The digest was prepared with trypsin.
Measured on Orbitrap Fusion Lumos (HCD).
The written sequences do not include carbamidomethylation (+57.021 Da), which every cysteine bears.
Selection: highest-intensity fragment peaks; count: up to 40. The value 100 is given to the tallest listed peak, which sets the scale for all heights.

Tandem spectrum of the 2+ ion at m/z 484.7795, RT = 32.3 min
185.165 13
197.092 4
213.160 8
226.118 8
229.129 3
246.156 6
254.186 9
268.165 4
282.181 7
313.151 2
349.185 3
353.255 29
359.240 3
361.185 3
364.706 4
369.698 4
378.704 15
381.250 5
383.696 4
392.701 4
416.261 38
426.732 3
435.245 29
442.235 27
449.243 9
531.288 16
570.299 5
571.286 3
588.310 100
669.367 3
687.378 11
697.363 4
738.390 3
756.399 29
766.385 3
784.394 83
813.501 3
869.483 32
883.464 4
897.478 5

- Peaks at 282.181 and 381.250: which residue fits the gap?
  The interval measures 99.069 and matches valine (V), residue mass 99.068.

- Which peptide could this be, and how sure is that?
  {"VLS[Dehydrated]VGDGIAR": 0.90}

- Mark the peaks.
  246.156,y2
359.240,y3
416.261,y4
531.288,y5
588.310,y6
687.378,y7
756.399,y8
378.704,y8^2
869.483,y9
435.245,y9^2
213.160,b2
282.181,b3
381.250,b4
229.129,y2-NH3
570.299,y6-H2O
571.286,y6-NH3
669.367,y7-H2O
738.390,y8-H2O
369.698,y8-H2O^2
426.732,y9-NH3^2
185.165,a2
254.186,a3
353.255,a4
226.118,S[Dehydrated]VG internal

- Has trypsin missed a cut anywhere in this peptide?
  None present.

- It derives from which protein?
  ATP synthase subunit alpha (CTHT_0073120, G0SHR7, Chaetomium thermophilum), residues 72 to 81.

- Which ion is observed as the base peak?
  m/z 588.310 is labelled y6, which refers to the last 6 residues (GDGIAR), charge 1+.

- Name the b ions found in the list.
  b2, b3 and b4.